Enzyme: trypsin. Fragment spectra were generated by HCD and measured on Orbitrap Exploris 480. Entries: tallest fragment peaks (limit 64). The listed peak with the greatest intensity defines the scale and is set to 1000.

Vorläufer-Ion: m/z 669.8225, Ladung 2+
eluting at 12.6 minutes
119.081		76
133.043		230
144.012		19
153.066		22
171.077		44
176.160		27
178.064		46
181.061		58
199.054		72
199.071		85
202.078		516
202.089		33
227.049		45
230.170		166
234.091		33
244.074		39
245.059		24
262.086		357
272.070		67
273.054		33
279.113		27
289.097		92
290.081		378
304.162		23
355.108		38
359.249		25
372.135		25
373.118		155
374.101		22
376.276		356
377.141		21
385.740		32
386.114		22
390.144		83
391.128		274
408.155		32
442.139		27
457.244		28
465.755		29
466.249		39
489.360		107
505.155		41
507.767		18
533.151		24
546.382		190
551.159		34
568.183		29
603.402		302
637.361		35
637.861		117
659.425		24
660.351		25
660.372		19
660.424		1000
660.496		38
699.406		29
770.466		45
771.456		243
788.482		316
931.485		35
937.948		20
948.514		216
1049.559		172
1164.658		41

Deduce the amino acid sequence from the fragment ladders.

The neutral mass is 1337.630 Da for the 2+ precursor at m/z 669.8225.

With water plus a proton (19.018) as the starting point, the y ladder from the C-terminus reads:
y1 376.276: +357.258 = K(+229.16)
y2 489.360: +113.084 = L/I
y3 546.382: +57.022 = G
y4 603.402: +57.020 = G
y5 660.424: +57.022 = G
y6 788.482: +128.058 = Q
y7 948.514: +160.032 = C(+57.02)
y8 1049.559: +101.045 = T
Intact peptide (MH+) less the final y ion: 289.08 = tentatively C(+57.02) + E, order unknown

The b series goes from the N-terminus, and its starting value is a proton (1.007):
b2 290.081: +289.074 = tentatively C(+57.02) + E, order unknown
b3 391.128: +101.047 = T
b4 551.159: +160.031 = C(+57.02)

These steps get as far as <gap 289.074>TC(+57.02)QGGGLK(+229.16), leaving the gaps open. L = Leu or Ile.

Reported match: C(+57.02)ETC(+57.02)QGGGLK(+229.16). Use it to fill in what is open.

- C(+57.02)E: calculated 289.073, observed 289.074
Total: 1337.627 Da calculated, 1337.630 Da from the precursor.

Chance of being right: 99%
Fragment matches: {"a1": 133.043, "intact tag": 230.170, "a2": 262.086, "b2-H2O": 272.070, "internal-C(+57.02)Q": 289.097, "b2": 290.081, "y1-NH3": 359.249, "internal-TC(+57.02)Q-H2O": 372.135, "b3-H2O": 373.118, "y1": 376.276, "internal-TC(+57.02)Q": 390.144, "b3": 391.128, "y7-NH3++": 466.249, "y2": 489.360, "b4-H2O": 533.151, "y3": 546.382, "b4": 551.159, "y4": 603.402, "y5": 660.424, "y6-NH3": 771.456, "y6": 788.482, "y7-NH3": 931.485, "y7": 948.514, "y8": 1049.559}